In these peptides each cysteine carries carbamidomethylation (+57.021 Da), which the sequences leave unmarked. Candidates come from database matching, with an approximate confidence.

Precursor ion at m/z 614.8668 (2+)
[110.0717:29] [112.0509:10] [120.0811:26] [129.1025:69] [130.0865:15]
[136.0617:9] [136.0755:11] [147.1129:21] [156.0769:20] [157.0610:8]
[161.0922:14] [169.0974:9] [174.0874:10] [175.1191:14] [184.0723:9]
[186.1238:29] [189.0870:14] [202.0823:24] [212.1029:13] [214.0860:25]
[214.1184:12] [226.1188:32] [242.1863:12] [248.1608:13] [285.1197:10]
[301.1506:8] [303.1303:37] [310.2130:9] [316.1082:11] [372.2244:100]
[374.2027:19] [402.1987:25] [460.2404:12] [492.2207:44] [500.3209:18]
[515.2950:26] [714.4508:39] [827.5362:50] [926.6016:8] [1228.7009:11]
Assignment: TSNVITLKPQK, probability 99%
Formula: C54H97N15O17; Calculated mass: 1227.7187 Da; Intensity explained: 66%; Bonds covered: 7 of 10; Precursor neutral mass: 1227.719 Da; Order not shown by the fragments: T1-S2, T6-L7, P9-Q10
Assignments:
[110.0717:29](?) [112.0509:10](?) [120.0811:26](?) [129.1025:69](y1-H2O) [130.0865:15](y1-NH3)
[136.0617:9](?) [136.0755:11](?) [147.1129:21](y1) [156.0769:20](?) [157.0610:8](?)
[161.0922:14](a2) [169.0974:9](?) [174.0874:10](int(SN-CO)) [175.1191:14](?) [184.0723:9](int(SN-H2O))
[186.1238:29](int(NV-CO)) [189.0870:14](b2) [202.0823:24](int(SN)) [212.1029:13](?) [214.0860:25](?)
[214.1184:12](int(NV)) [226.1188:32](int(PQ)) [242.1863:12](int(LK)) [248.1608:13](?) [285.1197:10](b3-H2O)
[301.1506:8](int(SNV)) [303.1303:37](b3) [310.2130:9](?) [316.1082:11](?) [372.2244:100](y3)
[374.2027:19](a4) [402.1987:25](b4) [460.2404:12](?) [492.2207:44](?) [500.3209:18](y4)
[515.2950:26](?) [714.4508:39](y6) [827.5362:50](y7) [926.6016:8](y8) [1228.7009:11](?)

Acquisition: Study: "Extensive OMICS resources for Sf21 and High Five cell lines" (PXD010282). The study covers Spodoptera frugiperda and Trichoplusia ni. Experimental condition: strain: Sf21; material: cells; extract: tryptic peptides, high pH reversed-phase prefractionated; method: MaxQuant Andromeda peak list, HCD FTMS. Proteins were cut into peptides with trypsin. Charge deconvolution was applied to those fragments whose charge was readable.